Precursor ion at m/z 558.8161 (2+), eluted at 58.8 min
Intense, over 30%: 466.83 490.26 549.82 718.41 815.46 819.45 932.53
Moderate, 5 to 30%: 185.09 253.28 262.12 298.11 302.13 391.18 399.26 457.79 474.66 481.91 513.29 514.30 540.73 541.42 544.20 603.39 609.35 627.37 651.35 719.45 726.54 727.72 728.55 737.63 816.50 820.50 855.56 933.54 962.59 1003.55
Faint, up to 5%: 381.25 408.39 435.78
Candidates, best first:
* IALTDIVESR (confidence 0.99)
Mods: none
Chemical formula: C48H85N13O17
Monoisotopic mass: 1115.6186 Da
Precursor mass error: -0.9 ppm
Intensity explained: 76%
Bonds covered: 8 of 9
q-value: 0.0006
Protein match: Diguanylate cyclase (GGDEF) domain-containing protein (SAMN02745229_01050, A0A1M5WKE3)
Location: 479-488
Protein's organism: Butyrivibrio fibrisolvens
Observed mass: 1115.618 Da
Residues whose order the peaks leave open: S9-R10
Marked peaks: 185.09 -> b(2), 262.12 -> y(2), 298.11 -> b(3), 302.13 -> y(5)^2+, 381.25 -> b(4)-18, 391.18 -> y(3), 399.26 -> b(4), 457.79 -> y(8)-18^2+, 466.83 -> y(8)^2+, 490.26 -> y(4), 514.30 -> b(5), 549.82 -> prec-18^2+, 603.39 -> y(5), 609.35 -> b(6)-18, 627.37 -> b(6), 718.41 -> y(6), 719.45 -> y(6) isotope, 726.54 -> b(7), 727.72 -> b(7) isotope, 819.45 -> y(7), 820.50 -> y(7) isotope, 855.56 -> b(8), 932.53 -> y(8), 933.54 -> y(8) isotope, 1003.55 -> y(9)

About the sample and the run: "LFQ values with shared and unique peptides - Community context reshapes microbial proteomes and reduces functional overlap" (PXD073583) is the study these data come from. Proteins were subjected to digestion with trypsin. Ion dissociation was performed by CID. The fragment scans are low resolution (about ±0.5 m/z).